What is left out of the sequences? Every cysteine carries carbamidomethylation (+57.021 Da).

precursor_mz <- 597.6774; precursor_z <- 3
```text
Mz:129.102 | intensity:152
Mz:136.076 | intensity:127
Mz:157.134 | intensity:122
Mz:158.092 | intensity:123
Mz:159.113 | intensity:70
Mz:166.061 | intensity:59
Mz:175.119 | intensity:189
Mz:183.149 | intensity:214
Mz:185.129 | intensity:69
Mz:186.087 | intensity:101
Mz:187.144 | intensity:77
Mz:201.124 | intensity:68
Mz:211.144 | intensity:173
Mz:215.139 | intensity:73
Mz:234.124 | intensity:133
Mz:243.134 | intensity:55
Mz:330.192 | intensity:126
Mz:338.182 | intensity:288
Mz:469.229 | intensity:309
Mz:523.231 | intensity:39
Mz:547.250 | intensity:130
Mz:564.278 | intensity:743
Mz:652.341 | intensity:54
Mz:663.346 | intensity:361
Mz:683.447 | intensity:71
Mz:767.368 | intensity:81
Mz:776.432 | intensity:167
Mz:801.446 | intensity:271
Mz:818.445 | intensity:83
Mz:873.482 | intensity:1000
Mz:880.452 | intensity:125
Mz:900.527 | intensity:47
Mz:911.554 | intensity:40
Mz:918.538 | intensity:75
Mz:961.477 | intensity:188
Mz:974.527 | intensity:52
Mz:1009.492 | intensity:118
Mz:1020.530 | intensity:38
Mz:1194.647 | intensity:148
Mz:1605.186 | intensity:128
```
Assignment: HPIKLEVTPIVPEYR, 0.99
Modified residues: none
Theoretical neutral mass: 1790.0091 Da
Mass error: +0.7 ppm
Matched intensity: 62%
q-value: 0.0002
Neutral mass: 1790.010 Da
Residues whose order the peaks leave open: H1-V7, P12-E13
Peaks accounted for:
| m/z | ion |
|---|---|
| 873.48 | y(7) |
| 564.28 | y(4) |
| 663.35 | y(5) |
| 338.18 | y(2) |
| 183.15 | internal PI-CO |
| 175.12 | y(1) |
| 211.14 | internal PI |
| 776.43 | y(6) |
| 547.25 | y(4)-NH3 |
| 136.08 | imm(Y) |
| 330.19 | b(3)-H2O |
| 158.09 | y(1)-NH3 |
| 918.54 | b(8) |
| 215.14 | internal LE-CO |
| 201.12 | internal VT |
| 243.13 | internal LE |
| 974.53 | y(8) |
| 900.53 | b(8)-H2O |

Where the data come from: The sample was taken from Schistosoma mansoni. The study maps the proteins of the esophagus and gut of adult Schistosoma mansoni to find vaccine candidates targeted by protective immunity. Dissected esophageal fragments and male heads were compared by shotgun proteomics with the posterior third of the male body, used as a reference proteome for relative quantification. The peptides result from digestion with trypsin.